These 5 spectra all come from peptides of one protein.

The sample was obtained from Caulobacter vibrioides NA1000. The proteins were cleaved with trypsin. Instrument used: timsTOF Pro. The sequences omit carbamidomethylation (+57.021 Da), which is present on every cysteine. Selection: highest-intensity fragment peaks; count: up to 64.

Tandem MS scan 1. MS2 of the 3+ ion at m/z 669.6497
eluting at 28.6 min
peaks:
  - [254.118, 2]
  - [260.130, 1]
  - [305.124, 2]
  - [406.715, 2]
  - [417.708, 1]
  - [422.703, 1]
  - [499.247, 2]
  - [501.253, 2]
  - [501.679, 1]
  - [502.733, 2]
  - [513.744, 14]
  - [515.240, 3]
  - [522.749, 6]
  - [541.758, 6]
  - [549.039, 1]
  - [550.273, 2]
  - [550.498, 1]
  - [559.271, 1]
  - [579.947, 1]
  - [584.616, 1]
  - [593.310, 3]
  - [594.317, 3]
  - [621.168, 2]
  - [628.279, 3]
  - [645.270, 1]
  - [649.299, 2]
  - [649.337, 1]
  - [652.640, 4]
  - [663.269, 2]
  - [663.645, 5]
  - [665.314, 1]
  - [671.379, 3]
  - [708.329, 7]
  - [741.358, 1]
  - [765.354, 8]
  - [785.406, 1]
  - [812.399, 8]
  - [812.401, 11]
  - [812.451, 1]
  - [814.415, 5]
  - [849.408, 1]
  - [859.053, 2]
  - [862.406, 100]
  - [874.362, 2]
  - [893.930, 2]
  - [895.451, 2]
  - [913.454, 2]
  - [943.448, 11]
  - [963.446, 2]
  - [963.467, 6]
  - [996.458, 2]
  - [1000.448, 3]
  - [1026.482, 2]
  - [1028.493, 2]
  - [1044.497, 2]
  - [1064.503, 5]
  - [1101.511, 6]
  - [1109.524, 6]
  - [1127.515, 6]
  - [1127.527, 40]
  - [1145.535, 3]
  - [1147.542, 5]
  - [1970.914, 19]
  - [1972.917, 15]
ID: YGAAHGALAMTTPGDTSMVR
Probability: 99%
Labelled peaks:
422.703 → y8-H2O++
513.744 → b11-H2O++
522.749 → b11++
593.310 → y5+
628.279 → b7+
663.645 → p-H2O+++
708.329 → y6+
741.358 → b8+
765.354 → y7+
812.401 → b9+
849.408 → y17-H2O++
862.406 → y8+
893.930 → y18++
913.454 → y19-H2O++
943.448 → b10+
963.446 → y9+
1026.482 → b11-H2O+
1044.497 → b11+
1064.503 → y10+
1127.527 → b12-H2O+
1145.535 → b12+

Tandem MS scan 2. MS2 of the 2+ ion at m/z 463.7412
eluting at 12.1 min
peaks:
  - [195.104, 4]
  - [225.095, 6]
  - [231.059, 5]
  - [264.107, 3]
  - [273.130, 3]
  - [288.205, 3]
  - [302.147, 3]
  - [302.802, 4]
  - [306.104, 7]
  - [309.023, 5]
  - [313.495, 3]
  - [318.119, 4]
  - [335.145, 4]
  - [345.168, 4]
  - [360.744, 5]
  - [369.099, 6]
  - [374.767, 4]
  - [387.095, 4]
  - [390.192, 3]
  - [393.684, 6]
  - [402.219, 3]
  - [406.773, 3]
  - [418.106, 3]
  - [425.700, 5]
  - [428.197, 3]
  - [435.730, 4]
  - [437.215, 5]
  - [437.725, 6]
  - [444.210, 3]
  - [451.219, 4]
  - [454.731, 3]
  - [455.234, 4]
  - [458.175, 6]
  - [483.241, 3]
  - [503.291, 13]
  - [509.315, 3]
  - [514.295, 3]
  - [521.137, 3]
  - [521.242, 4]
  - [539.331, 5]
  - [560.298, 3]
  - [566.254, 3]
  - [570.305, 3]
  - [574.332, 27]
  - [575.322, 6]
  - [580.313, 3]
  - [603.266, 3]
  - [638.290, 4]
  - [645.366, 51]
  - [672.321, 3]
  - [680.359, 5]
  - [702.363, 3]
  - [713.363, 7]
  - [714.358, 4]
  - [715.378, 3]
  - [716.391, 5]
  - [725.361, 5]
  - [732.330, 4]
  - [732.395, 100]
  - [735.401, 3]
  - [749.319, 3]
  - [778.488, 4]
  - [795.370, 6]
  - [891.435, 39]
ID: GHSAASQIR
Probability: 99%
Labelled peaks:
264.107 → b3-H2O+
288.205 → y2+
335.145 → b4-H2O+
454.731 → p-H2O++
455.234 → p-NH3++
503.291 → y4+
574.332 → y5+
645.366 → y6+
715.378 → y7-NH3+
732.395 → y7+

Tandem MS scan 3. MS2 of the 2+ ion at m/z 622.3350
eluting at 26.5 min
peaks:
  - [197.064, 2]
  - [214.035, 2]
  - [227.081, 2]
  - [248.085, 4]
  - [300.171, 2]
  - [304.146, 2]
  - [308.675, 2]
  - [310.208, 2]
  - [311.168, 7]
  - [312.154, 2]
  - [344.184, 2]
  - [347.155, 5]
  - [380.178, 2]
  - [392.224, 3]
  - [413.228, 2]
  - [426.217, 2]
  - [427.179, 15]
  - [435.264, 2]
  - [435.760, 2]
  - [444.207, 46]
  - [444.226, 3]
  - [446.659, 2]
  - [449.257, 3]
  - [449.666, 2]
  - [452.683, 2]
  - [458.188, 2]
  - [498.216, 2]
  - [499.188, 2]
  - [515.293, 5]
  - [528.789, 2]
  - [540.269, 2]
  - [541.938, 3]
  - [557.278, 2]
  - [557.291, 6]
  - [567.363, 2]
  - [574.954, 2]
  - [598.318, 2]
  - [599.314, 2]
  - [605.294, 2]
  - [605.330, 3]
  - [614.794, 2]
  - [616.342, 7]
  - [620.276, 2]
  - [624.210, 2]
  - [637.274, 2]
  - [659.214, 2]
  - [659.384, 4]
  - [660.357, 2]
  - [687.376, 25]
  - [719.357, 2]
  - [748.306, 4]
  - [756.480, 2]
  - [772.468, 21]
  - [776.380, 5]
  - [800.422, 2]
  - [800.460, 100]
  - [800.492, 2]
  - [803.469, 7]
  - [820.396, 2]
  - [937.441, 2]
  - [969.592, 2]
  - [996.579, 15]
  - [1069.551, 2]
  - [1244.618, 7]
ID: RSTAVTALPVND
Probability: 99%
Labelled peaks:
248.085 → y2+
308.675 → b6++
311.168 → internal PVN
347.155 → y3+
392.224 → b8-NH3++
427.179 → y4-NH3+
444.207 → y4+
449.257 → b9++
515.293 → b5+
540.269 → y5-NH3+
557.291 → y5+
599.314 → b6-NH3+
616.342 → b6+
659.384 → a7+
687.376 → b7+
772.468 → a8+
800.460 → b8+
996.579 → b10+
1069.551 → y11-H2O+

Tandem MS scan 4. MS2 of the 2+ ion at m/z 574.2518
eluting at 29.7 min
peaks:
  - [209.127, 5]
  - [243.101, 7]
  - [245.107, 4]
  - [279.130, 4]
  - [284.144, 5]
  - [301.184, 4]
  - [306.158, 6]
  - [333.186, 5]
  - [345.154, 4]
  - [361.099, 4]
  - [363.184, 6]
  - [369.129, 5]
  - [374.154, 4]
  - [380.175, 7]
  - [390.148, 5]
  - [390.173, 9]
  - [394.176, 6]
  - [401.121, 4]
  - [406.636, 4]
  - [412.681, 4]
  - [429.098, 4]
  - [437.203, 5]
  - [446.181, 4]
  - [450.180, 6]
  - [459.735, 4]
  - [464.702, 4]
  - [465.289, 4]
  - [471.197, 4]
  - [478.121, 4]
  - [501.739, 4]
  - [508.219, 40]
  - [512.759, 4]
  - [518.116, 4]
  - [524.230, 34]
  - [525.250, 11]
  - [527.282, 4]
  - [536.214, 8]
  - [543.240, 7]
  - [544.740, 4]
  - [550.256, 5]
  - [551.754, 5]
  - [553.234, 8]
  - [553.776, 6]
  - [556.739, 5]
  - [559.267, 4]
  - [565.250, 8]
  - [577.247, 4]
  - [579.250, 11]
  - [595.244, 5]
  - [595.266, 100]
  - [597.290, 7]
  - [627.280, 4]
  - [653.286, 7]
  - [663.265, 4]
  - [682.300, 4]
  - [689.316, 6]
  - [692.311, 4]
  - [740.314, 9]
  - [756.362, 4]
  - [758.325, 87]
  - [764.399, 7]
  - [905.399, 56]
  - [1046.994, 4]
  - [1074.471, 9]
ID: GGQFYASMMR
Probability: 99%
Labelled peaks:
306.158 → y2+
390.173 → b4+
437.203 → y3+
508.219 → y8-H2O++
524.230 → y4+
536.214 → b5-NH3+
553.234 → b5+
565.250 → p-H2O++
577.247 → y5-H2O+
595.266 → y5+
740.314 → y6-H2O+
758.325 → y6+
905.399 → y7+

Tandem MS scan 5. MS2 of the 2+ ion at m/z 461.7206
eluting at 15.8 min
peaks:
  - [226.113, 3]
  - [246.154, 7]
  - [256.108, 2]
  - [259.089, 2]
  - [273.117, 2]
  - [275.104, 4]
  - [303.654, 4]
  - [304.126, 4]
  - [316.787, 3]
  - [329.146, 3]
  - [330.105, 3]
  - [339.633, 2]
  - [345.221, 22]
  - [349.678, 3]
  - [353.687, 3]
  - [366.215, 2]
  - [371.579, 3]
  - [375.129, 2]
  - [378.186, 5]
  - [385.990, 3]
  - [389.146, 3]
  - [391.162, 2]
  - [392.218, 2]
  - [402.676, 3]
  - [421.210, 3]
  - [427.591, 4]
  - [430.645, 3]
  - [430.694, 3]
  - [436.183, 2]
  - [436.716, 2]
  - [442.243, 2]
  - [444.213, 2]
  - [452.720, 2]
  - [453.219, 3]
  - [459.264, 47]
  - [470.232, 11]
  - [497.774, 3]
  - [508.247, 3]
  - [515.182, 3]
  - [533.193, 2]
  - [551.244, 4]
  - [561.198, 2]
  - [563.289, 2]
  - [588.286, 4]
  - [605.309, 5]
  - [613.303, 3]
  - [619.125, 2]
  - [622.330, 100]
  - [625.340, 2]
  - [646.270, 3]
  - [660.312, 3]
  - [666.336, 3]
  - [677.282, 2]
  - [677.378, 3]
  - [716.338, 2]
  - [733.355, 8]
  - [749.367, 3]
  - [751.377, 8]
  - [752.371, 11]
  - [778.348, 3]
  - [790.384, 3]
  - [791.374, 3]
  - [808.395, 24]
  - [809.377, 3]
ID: GGGEYNVAR
Probability: 99%
Labelled peaks:
246.154 → y2+
345.221 → y3+
442.243 → y4-NH3+
452.720 → p-H2O++
459.264 → y4+
561.198 → b6-NH3+
605.309 → y5-NH3+
622.330 → y5+
677.282 → b7+
733.355 → y6-H2O+
751.377 → y6+
790.384 → y7-H2O+
791.374 → y7-NH3+
808.395 → y7+

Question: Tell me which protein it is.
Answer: 2-dehydro-3-deoxygluconokinase (CCNA_01563, A0A0H3C7R2).

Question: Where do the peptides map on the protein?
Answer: GGGEYNVAR (46-54), RSTAVTALPVND (63-74), GHSAASQIR (128-136), GGQFYASMMR (288-297), YGAAHGALAMTTPGDTSMVR (332-351).

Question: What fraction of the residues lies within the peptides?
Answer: 60 of 368 residues (16%).